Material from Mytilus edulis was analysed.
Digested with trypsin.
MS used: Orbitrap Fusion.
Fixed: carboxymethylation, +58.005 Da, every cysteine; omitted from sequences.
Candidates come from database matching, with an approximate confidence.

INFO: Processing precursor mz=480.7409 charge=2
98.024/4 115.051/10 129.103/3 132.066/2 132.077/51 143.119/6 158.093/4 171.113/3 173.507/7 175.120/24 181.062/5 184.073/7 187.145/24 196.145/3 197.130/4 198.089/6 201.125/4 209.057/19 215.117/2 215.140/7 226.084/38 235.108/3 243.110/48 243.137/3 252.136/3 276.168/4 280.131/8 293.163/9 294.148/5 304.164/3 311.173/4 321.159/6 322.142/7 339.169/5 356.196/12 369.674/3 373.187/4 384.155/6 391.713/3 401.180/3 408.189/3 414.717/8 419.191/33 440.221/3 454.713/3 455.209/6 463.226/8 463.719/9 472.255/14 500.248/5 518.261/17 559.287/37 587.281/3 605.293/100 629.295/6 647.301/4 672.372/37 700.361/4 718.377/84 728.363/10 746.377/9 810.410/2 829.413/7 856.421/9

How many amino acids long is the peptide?
The peptide is 8 residues long.

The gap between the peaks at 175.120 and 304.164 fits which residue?
The gap amounts to 129.044; the matching residue is glutamate (E) at residue mass 129.043.

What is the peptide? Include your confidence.
NQLSVS(+27.99)ER - 0.90

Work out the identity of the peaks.
175.12: y1 +R, 304.16: y2 +E, 419.19: y3 +S(+27.99), 518.26: y4 +V, 605.29: y5 +S, 718.38: y6 +L, 243.11: b2 +NQ, 356.20: b3 +L, 158.09: y1-NH3, 401.18: y3-H2O, 500.25: y4-H2O, 587.28: y5-H2O, 294.15: y5-H2O^2, 700.36: y6-H2O, 829.41: y7-NH3, 414.72: y7-H2O^2, 226.08: b2-NH3, 339.17: b3-NH3, 215.12: a2, 201.13: int. LS

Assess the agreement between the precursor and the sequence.
A theoretical m/z of 480.7409 puts the error at 0.0 ppm.

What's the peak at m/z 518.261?
The peak at m/z 518.261 is y4: the last 4 residues (VSER), charge 1+.

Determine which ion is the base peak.
The identity of the m/z 605.293 peak is y5: the last 5 residues (SVSER), charge 1+.